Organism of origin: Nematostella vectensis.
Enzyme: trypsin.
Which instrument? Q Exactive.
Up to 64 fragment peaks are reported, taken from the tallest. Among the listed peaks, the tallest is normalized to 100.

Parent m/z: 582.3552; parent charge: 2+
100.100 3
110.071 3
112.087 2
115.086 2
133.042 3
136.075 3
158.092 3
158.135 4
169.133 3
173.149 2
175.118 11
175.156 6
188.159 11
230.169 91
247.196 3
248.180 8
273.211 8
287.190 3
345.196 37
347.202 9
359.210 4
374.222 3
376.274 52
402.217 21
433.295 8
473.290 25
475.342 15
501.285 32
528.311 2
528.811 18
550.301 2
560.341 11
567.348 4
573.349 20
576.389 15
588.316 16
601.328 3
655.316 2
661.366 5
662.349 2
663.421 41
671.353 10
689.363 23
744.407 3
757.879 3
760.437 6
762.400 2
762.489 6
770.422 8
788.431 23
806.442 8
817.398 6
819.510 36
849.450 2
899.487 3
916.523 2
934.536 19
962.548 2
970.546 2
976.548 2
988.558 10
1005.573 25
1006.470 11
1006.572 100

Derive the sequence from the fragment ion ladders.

The precursor, m/z 582.3552 with charge state 2+, has neutral mass 1162.696 Da.

Stepping through the y ions from the C-terminus, beginning from water plus a proton (19.018):
y1 376.274: +357.256 = K(+229.16)
y2 475.342: +99.068 = V
y3 576.389: +101.047 = T
y4 663.421: +87.032 = S
y5 762.489: +99.068 = V
y6 819.510: +57.021 = G
The last y ion falls 344.19 short of MH+, which corresponds to D with the terminal +229.16

b series from the N-terminal end, starting value H+ (1.007):
b1 345.196: +344.189 = D with the terminal +229.16
b2 402.217: +57.021 = G
b3 501.285: +99.068 = V
b4 588.316: +87.031 = S
b5 689.363: +101.047 = T
b6 788.431: +99.068 = V
The gap from the last b ion to the whole peptide (MH+, less water) is 357.26, which corresponds to K(+229.16)

Peptide matched to the spectrum: [TMT6plex]-DGVSTVK[TMT6plex], computed mass 1162.696 Da.

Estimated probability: 0.99
Marked peaks: 376.274 (y1+); 475.342 (y2+); 576.389 (y3+); 663.421 (y4+); 762.489 (y5+); 819.510 (y6+); 345.196 (b1+); 402.217 (b2+); 501.285 (b3+); 588.316 (b4+); 689.363 (b5+); 788.431 (b6+); 671.353 (b5-H2O+); 770.422 (b6-H2O+); 374.222 (a2+); 473.290 (a3+); 661.366 (a5+); 760.437 (a6+); 573.349 (precursor-H2O++); 230.169 (intact tag)